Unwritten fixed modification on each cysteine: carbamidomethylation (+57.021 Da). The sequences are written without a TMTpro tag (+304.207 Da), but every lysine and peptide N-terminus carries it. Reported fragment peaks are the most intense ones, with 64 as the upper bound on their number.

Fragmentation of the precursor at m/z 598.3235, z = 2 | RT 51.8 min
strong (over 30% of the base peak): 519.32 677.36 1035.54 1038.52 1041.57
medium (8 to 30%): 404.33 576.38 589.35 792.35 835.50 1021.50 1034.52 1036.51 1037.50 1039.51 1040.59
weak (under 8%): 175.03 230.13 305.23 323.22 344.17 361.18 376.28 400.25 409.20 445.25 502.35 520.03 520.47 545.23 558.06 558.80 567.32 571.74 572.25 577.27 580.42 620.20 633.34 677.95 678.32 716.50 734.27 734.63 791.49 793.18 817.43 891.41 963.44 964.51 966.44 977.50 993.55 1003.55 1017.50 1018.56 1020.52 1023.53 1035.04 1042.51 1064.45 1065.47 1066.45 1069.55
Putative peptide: VDGGTTWR
Posterior probability: 0.99
Modified residues: only the fixed ones | Calculated mass: 1194.6318 Da | Precursor mass error: +0.6 ppm | Intensity explained: 54% | Bonds covered: 6 of 7 | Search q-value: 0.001 | Species: Streptomyces formicae | Precursor neutral mass: 1194.632 Da | Cleavage: one end was not made by the enzyme
Fragment matches: 344.17 is y2-NH3; 361.18 is y2; 376.28 is a1; 404.33 is b1; 445.25 is y3-NH3; 502.35 is b2-NH3; 519.32 is b2; 576.38 is b3; 577.27 is b3 isotope; 589.35 is parent-H2O(2+); 633.34 is b4; 677.36 is y6; 792.35 is y7; 793.18 is y7 isotope; 817.43 is b6-H2O; 835.50 is b6; 993.55 is a7; 1003.55 is b7-H2O; 1021.50 is b7

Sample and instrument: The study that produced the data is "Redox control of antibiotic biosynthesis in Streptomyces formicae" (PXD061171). Source species: Streptomyces formicae. Conditions of this sample: material: whole-cell biomass; medium: SFM agar; time: 5 days growth. Digestion was done with trypsin. Note that the data were acquired on Orbitrap Eclipse with CID fragmentation. Fragments were measured at unit resolution, so match them within 0.5 m/z.